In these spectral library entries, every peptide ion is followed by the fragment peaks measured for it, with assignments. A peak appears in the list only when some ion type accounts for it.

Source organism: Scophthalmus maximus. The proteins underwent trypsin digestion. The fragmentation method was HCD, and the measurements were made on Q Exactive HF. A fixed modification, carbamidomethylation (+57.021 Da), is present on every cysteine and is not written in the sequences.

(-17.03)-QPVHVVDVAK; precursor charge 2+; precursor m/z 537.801
758.383 ... 1000 b7+
147.113 ... 781 y1+
857.452 ... 501 b8+
129.102 ... 498 y1-H2O+
384.224 ... 482 y7++
544.288 ... 468 b5+
445.219 ... 468 b4+
218.150 ... 442 y2+
317.218 ... 382 y3+
630.382 ... 382 y6+
130.086 ... 368 y1-NH3+
928.490 ... 361 b9+
531.314 ... 311 y5+
643.356 ... 280 b6+
516.293 ... 226 a5+
110.071 ... 214 immonium H
417.225 ... 201 a4+
767.440 ... 155 y7+
432.246 ... 153 y4+
433.759 ... 144 y8++
829.453 ... 90 a8+
209.091 ... 85 b2+
200.139 ... 80 y2-H2O+
209.139 ... 72 internal-VH-CO
866.512 ... 68 y8+
237.135 ... 67 internal-VH
181.097 ... 55 a2+
201.123 ... 52 y2-NH3+
Assignment confidence: firm, 99%